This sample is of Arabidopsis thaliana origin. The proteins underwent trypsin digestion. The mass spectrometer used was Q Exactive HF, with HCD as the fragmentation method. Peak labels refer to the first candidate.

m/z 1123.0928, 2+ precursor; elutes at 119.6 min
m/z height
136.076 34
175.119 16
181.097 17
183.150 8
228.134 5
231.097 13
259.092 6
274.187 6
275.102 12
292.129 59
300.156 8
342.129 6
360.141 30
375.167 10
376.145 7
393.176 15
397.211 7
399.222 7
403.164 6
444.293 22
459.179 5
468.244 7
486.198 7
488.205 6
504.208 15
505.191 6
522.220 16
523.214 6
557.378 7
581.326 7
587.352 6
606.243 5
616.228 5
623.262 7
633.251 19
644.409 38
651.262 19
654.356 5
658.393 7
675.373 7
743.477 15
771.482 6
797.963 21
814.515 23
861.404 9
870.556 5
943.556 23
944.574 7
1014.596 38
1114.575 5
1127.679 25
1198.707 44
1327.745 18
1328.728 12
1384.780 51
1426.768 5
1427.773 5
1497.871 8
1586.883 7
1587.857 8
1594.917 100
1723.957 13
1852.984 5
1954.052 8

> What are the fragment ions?
175.12 y1 +R; 274.19 y2 +V; 444.29 y4 +GL; 557.38 y5 +L; 644.41 y6 +S; 743.48 y7 +V; 814.52 y8 +A; 943.56 y9 +E; 1014.60 y10 +A; 1127.68 y11 +L; 1198.71 y12 +A; 1384.78 y14 +GE; 1497.87 y15 +I; 1594.92 y16 +P; 797.96 y16^2; 1723.96 y17 +E; 1954.05 y19 +TE; 292.13 b2 +YQ; 393.18 b3 +T; 522.22 b4 +E; 651.26 b5 +E; 861.40 b7 +PI; 275.10 b2-NH3; 375.17 b3-H2O; 504.21 b4-H2O; 505.19 b4-NH3; 633.25 b5-H2O; 1114.58 p-NH3^2; 231.10 int(TE); 259.09 int(EE); 300.16 int(IGE); 342.13 int(TEE-H2O); 360.14 int(TEE); 397.21 int(EPIG); 468.24 int(PIGEA); 581.33 int(PIGEAL); 136.08 imm. Y

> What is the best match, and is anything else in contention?
  YQTEEPIGEALAEAVSLGLVR, firm, 99%

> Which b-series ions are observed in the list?
b2, b3, b4, b5 and b7.

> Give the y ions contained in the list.
y1, y2, y4, y5, y6, y7, y8, y9, y10, y11, y12, y14, y15, y16, y17 and y19.

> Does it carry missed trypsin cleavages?
None.